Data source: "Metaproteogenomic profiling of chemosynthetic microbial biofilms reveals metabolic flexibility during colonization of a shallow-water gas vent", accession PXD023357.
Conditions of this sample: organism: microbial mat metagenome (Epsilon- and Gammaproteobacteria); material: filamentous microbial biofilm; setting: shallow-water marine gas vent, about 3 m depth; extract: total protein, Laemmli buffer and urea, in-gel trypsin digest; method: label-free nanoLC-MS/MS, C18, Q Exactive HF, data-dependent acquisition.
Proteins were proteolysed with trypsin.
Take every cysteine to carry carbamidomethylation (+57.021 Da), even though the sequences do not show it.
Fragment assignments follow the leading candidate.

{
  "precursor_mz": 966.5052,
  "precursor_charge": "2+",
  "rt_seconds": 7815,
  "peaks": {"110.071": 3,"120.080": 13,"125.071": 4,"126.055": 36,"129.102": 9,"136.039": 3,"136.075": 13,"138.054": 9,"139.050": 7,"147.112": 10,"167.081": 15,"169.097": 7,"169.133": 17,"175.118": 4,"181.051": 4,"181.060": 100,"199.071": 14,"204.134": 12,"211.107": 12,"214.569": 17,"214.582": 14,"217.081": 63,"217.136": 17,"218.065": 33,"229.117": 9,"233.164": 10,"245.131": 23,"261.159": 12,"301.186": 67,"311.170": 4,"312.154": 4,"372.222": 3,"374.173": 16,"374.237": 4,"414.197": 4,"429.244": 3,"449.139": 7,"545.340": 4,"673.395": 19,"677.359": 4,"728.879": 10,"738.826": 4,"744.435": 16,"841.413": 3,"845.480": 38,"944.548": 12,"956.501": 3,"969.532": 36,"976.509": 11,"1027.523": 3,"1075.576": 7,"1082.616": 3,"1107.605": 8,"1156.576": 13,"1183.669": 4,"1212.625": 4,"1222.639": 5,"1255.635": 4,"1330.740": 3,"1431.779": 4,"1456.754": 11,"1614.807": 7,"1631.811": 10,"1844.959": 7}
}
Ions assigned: 147.112 = y1; 204.134 = y2; 301.186 = y3; 372.222 = y4; 429.244 = y5; 677.359 = y7; 976.509 = y10; 1075.576 = y11; 1212.625 = y12; 1456.754 = y14; 728.879 = y14++; 261.159 = b2; 956.501 = b8; 1027.523 = b9; 1156.576 = b10; 1255.635 = b11; 1631.811 = b15; 129.102 = y1-H2O; 233.164 = a2; 110.071 = imm. H; 120.080 = imm. F
Candidates, best first: {"FLSQPFHVAEVFTGAPGK": "very strong, 99%"}
Modifications: none
Formula: C92H134N22O24
Theoretical neutral mass: 1930.9941 Da
Error: +0.9 ppm
Explained intensity: 26%
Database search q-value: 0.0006
Residues the ladder does not order: F1-L2, S3-Q4, P5-F6, F12-T13